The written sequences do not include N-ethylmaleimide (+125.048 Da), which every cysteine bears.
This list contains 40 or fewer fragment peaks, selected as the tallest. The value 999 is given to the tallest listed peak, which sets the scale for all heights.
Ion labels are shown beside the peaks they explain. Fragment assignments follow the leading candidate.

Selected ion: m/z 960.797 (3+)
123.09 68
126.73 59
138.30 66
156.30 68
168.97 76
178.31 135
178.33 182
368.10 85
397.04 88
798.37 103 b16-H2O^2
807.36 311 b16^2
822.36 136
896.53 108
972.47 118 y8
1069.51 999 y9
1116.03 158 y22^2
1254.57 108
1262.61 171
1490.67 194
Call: VSWNYGGGHPTGTVEAVVPEHDTIETK, probability 0.60 or something unlisted, probability 0.40
Precursor neutral mass: 2879.369 Da

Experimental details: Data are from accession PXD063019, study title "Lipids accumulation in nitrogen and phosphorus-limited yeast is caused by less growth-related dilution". The study's record names Yarrowia lipolytica and Rhodotorula toruloides. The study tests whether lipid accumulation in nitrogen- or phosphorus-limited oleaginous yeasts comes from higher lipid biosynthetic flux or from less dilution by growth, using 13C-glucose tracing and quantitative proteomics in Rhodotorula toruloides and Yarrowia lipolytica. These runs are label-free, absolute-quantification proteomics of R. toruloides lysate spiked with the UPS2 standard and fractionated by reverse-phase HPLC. Recorded for this sample: strain: IFO0880; material: cells; method: label-free data-dependent acquisition, Orbitrap Fusion Lumos. The enzyme used for digestion was trypsin. Precursor fragmentation: HCD.